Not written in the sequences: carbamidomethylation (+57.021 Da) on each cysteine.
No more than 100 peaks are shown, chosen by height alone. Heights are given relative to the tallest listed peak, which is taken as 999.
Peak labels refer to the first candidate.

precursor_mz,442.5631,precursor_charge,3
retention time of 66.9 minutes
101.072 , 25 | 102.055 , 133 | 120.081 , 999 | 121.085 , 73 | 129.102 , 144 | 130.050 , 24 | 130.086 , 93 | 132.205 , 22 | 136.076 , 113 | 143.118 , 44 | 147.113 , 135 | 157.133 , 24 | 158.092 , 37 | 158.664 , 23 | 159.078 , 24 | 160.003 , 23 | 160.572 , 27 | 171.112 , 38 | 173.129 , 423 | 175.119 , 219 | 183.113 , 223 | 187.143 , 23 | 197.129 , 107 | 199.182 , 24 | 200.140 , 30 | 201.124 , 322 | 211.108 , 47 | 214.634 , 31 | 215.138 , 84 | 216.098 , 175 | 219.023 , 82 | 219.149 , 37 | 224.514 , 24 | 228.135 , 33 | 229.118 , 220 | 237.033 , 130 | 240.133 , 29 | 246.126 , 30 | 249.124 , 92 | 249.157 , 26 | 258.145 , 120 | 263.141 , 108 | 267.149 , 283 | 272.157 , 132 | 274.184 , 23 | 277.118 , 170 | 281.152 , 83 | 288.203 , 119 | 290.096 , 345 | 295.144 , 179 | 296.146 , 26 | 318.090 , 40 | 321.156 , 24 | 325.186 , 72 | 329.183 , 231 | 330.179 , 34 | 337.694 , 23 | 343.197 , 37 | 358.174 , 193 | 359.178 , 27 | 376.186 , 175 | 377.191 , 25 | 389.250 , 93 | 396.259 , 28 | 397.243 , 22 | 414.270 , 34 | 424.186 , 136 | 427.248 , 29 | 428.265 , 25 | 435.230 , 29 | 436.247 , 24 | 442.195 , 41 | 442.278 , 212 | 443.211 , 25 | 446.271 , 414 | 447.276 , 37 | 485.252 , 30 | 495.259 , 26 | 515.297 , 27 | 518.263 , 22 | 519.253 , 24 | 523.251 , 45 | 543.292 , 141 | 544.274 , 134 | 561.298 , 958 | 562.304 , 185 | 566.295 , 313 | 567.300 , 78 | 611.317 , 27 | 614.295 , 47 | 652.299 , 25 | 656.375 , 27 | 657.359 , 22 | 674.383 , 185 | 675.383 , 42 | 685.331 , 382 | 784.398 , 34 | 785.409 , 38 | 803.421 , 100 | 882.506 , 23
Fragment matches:
175.12: y1
288.20: y2
389.25: y3
446.27: y4
561.30: y5
281.15: y5^2
674.38: y6
337.69: y6^2
803.42: y7
229.12: b2
376.19: b3
523.25: b4
652.30: b5
158.09: y1-NH3
428.27: y4-H2O
214.63: y4-H2O^2
543.29: y5-H2O
544.27: y5-NH3
656.38: y6-H2O
657.36: y6-NH3
329.18: y6-NH3^2
785.41: y7-H2O
211.11: b2-H2O
358.17: b3-H2O
102.06: a1
201.12: a2
495.26: a4
159.08: int GT
187.14: int TL-CO
197.13: int TL-H2O
215.14: int TL
249.12: int FE-CO
267.15: int FF-CO
277.12: int FE
295.14: int FF
424.19: int FFE
120.08: imm F
121.09: imm F+i
296.15: int FF+i
359.18: b3-H2O+i
377.19: b3+i
447.28: y4+i
562.30: y5+i
675.38: y6+i
Match: EVFFELN[Deamidated]GTLR (0.99)
Calculated monoisotopic mass: 1324.6663 Da | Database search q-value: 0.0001 | Organism: Psylliodes chrysocephalus | Precursor neutral mass: 1324.667 Da

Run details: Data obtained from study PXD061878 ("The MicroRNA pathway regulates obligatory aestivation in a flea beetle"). This sample is of Psylliodes chrysocephalus origin. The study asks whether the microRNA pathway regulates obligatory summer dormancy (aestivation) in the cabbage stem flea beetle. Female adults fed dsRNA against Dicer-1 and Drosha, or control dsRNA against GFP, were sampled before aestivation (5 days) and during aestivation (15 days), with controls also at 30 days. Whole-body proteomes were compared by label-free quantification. Experimental condition: material: whole body, adult females (pool of 4). Peptides were generated by digestion with trypsin. Acquisition: HCD on Q Exactive.